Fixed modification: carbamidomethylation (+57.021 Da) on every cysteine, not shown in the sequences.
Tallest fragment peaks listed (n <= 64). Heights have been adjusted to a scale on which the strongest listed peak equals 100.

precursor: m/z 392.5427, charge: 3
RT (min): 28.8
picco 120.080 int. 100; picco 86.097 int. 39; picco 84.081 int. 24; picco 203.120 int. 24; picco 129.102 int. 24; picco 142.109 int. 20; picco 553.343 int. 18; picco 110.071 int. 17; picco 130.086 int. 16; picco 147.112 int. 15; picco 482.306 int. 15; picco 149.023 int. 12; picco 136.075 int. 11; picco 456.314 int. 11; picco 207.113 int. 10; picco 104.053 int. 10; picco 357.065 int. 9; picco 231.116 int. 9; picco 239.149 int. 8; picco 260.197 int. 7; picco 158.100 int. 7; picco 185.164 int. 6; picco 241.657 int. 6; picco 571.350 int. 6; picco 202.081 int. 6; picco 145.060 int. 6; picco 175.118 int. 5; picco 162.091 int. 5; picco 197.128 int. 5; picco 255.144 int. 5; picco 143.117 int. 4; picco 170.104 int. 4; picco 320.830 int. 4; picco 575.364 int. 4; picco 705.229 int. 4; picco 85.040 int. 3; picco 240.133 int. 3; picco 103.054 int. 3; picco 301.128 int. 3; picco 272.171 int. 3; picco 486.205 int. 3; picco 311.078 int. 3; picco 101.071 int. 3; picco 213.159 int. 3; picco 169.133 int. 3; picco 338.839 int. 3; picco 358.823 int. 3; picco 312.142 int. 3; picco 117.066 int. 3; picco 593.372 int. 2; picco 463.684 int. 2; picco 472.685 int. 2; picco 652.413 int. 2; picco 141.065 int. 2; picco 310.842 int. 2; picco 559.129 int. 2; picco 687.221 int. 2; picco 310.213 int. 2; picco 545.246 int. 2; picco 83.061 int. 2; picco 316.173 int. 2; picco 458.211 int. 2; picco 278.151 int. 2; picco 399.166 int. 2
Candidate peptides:
1. FSGGAYHPVLK, 0.90
Modified residues: none | Monoisotopic mass: 1174.6135 Da | Mass error: -6.1 ppm | Matched intensity: 57% | From protein: ParB-like N-terminal domain-containing protein (NITMOv2_0036, A0A0K2G6C6) | Position in protein: 214-224 | Species: Nitrospira moscoviensis | Neutral mass: 1174.606 Da
Fragment ions: 120.080: imm. F, 86.097: imm. L/I, 84.081: imm. K-NH3, 129.102: y1-H2O, 110.071: imm. H, 130.086: y1-NH3, 147.112: y1, 136.075: imm. Y, 456.314: y4, 207.113: a2, 260.197: y2, 185.164: VL-CO internal, 202.081: SGG internal, 145.060: SG internal, 197.128: PV internal, 301.128: YH internal, 213.159: VL internal, 169.133: PV-CO internal, 117.066: SG-CO internal, 593.372: y5, 310.213: PVL internal

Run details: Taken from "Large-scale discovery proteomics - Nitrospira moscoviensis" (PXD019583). The sample was prepared from Nitrospira moscoviensis. The sample: run type: fraction series; strain: M-1; genome: NZ_CP011801.1; material: cells; medium: NOB mineral salts medium with nitrite; setting: membrane bioreactor, steady state; extract: soluble protein fraction, high pH reversed-phase fractionated; fraction: high pH fraction 5. Protease for the digest: trypsin. The instrument in this experiment was Q Exactive.